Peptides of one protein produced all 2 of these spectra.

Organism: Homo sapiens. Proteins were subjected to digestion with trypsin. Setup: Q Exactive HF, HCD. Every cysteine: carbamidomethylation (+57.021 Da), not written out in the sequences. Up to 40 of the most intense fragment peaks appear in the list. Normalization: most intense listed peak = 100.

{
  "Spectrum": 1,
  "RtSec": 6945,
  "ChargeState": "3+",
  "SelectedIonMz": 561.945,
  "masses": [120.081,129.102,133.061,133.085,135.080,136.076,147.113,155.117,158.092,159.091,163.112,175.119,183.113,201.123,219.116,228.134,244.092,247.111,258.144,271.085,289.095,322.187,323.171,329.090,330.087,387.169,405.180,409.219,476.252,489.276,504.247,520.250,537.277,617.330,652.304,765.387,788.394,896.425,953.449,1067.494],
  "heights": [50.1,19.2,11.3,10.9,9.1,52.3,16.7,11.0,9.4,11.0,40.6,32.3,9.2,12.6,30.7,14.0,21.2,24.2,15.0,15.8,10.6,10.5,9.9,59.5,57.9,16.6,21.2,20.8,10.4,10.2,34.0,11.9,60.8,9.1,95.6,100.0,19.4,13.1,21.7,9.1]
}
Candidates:
  M(ox)VSAVLNGMLDQSFR (99%)
Fragment matches: 175.119 [y1] | 322.187 [y2] | 409.219 [y3] | 537.277 [y4] | 652.304 [y5] | 765.387 [y6] | 896.425 [y7] | 953.449 [y8] | 1067.494 [y9] | 247.111 [b2] | 405.180 [b4] | 504.247 [b5] | 617.330 [b6] | 788.394 [b8] | 158.092 [y1-NH3] | 520.250 [y4-NH3] | 183.113 [b2-CH4SO] | 387.169 [b4-H2O] | 219.116 [a2] | 476.252 [a5] | 228.134 [LN internal] | 244.092 [DQ internal] | 258.144 [VSA internal] | 120.081 [imm(F)]

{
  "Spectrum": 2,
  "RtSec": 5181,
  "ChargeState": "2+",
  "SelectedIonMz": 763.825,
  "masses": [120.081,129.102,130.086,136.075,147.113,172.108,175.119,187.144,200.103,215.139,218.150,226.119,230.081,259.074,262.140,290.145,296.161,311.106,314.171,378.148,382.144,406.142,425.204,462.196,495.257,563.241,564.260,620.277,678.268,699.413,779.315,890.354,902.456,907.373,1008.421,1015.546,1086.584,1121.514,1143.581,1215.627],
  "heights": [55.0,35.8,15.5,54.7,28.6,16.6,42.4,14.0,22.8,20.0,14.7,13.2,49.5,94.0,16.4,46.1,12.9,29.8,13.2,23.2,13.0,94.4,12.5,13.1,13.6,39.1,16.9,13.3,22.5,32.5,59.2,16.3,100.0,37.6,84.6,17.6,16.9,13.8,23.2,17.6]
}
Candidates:
  (pyro)-QM(ox)FLTQTDTGDDR (99%)
Fragment matches: 175.119 [y1] | 290.145 [y2] | 462.196 [y4] | 563.241 [y5] | 678.268 [y6] | 779.315 [y7] | 907.373 [y8] | 1008.421 [y9] | 1121.514 [y10] | 259.074 [b2] | 406.142 [b3] | 620.277 [b5] | 890.354 [y8-NH3] | 378.148 [a3] | 187.144 [LT-CO internal] | 215.139 [LT internal] | 120.081 [imm(F)]

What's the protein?
DNA-dependent protein kinase catalytic subunit (PRKDC, P78527).